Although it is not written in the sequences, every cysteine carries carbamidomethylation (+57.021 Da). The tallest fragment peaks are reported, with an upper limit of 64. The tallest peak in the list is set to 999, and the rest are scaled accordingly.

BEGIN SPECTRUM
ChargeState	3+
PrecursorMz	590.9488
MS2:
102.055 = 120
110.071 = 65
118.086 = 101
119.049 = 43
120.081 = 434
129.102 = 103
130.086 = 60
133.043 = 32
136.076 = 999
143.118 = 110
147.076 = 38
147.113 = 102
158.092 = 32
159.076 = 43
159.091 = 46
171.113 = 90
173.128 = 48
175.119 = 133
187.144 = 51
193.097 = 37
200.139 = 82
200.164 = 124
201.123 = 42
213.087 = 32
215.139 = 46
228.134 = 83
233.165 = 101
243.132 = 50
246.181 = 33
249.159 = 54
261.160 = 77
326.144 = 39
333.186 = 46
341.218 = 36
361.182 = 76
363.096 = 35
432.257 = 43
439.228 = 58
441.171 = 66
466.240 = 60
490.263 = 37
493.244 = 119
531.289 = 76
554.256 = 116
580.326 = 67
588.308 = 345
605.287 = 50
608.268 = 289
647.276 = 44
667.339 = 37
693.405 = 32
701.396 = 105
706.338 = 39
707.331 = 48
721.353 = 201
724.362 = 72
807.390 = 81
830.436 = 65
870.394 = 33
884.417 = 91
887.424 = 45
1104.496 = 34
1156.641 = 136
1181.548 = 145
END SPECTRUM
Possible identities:
#1 DPNNLIGYYIDSCVK (almost certain)
Mods: only the fixed ones | Error: -2.7 ppm | Intensity explained: 51% | Backbone bonds with an ion: 11 of 14 | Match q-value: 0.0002 | Protein match: Myomesin-2 isoform X1 (myom2b, A0AC58H3X5) | Residues the ladder does not order: D1-P2, S12-C13
Labelled peaks: y1 147.113 | y2 246.181 | y4 493.244 | y5 608.268 | y6 721.353 | y6 2+ 361.182 | y7 884.417 | y9 1104.496 | b2 213.087 | b4 441.171 | b5 554.256 | b6 667.339 | b7 724.362 | b8 887.424 | y1-H2O 129.102 | y1-NH3 130.086 | b7-NH3 707.331 | b8-NH3 870.394 | internal IG-CO 143.118 | internal IG 171.113 | internal NL-CO 200.139 | internal NL 228.134 | internal PNN 326.144 | internal NLI 341.218 | internal DSC 363.096 | internal PNNL 439.228 | immonium C(cam) 133.043 | immonium Y 136.076

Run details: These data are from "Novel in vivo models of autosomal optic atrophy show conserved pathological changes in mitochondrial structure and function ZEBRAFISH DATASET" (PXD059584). Sample from Danio rerio. Experimental condition: material: larval heads. The peptides come from proteins digested with trypsin. MS/MS acquired on Q Exactive. Fragment peaks have been charge-reduced to 1+ wherever their charge could be determined.